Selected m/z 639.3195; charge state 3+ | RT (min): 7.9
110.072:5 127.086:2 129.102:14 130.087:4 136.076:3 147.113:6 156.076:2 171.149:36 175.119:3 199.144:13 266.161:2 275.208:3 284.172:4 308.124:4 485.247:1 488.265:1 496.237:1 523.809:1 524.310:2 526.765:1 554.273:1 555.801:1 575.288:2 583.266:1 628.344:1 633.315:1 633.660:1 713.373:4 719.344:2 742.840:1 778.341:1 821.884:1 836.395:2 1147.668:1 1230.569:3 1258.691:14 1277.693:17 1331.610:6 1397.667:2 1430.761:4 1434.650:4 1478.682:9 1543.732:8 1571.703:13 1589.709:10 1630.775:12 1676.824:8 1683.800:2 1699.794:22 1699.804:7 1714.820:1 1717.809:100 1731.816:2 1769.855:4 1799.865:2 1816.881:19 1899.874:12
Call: VVSSC[+57.0215]QEKREPQGFHK
Posterior probability: 0.99
Calculated monoisotopic mass: 1914.9370 Da; Intensity explained: 63%; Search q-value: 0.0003; Order not fixed by the main ion series: C5-E10, P11-Q12, G13-F14
Fragment assignments: immonium H = 110.072, y1-H2O = 129.102, y1-NH3 = 130.087, y1 = 147.113, a2 = 171.149, b2 = 199.144, y2-H2O = 266.161, y2 = 284.172, y4 = 488.265, precursor-H2O³⁺ = 633.315, y6 = 713.373, y12 = 1543.732, y13 = 1630.775, y14-H2O = 1699.794, y14 = 1717.809, b15 = 1769.855, y15-NH3 = 1799.865, y15 = 1816.881

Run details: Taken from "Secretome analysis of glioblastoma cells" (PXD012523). Species sampled: Homo sapiens. Experimental condition: strain: LN308 glioblastoma cell line; material: conditioned medium (secretome); medium: serum-free DMEM; extract: ethanol-precipitated proteins, tryptic digest. The proteins were cleaved with trypsin. Mass spectrometer used: Q Exactive.